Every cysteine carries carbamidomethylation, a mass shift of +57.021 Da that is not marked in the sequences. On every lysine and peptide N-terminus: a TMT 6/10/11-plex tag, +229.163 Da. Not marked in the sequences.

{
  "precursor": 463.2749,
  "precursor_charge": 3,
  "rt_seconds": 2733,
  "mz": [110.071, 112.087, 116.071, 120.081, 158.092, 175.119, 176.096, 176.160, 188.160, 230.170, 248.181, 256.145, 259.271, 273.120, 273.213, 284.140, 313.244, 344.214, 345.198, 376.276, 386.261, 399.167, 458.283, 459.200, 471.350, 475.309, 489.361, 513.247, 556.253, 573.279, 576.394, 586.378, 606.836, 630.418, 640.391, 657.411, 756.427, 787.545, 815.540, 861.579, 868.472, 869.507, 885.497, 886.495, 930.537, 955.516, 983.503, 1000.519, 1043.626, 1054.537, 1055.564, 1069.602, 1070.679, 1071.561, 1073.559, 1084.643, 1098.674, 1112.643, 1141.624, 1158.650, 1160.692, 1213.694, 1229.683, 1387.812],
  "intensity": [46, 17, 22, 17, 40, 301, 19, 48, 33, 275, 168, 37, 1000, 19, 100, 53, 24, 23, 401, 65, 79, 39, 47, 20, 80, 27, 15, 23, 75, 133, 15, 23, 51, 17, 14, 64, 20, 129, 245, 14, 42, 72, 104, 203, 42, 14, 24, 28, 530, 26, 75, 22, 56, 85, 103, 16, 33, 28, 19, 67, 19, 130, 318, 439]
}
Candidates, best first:
1) N[Deamidated]LKPWDR (confident, 98%)
Cleavages seen: 5 of 6
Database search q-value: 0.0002
Protein match: Acetyl-coenzyme A carboxylase carboxyl transferase subunit alpha (accA, O34847)
Protein positions: 53-59
Organism: Bacillus subtilis
Fragment assignments: 112.087 = imm R-NH3, 158.092 = y1-NH3, 175.119 = y1, 230.170 = cleaved tag, 273.120 = y2-NH3, 345.198 = b1, 399.167 = internal PWD, 458.283 = b2, 459.200 = y3-NH3, 556.253 = y4-NH3, 573.279 = y4, 756.427 = internal KPWD, 787.545 = a3, 815.540 = b3, 930.537 = y5, 1043.626 = y6, 1070.679 = a5, 1098.674 = b5, 1213.694 = b6, 1387.812 = precursor

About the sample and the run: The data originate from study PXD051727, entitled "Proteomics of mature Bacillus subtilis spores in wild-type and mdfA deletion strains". The sample material stems from Bacillus subtilis PY79. Recorded for this sample: strain: PY79; material: mature spores; extract: high pH reversed-phase peptide fraction; fraction: 5. The peptides come from proteins digested with trypsin. Instrument for these spectra: Orbitrap Fusion.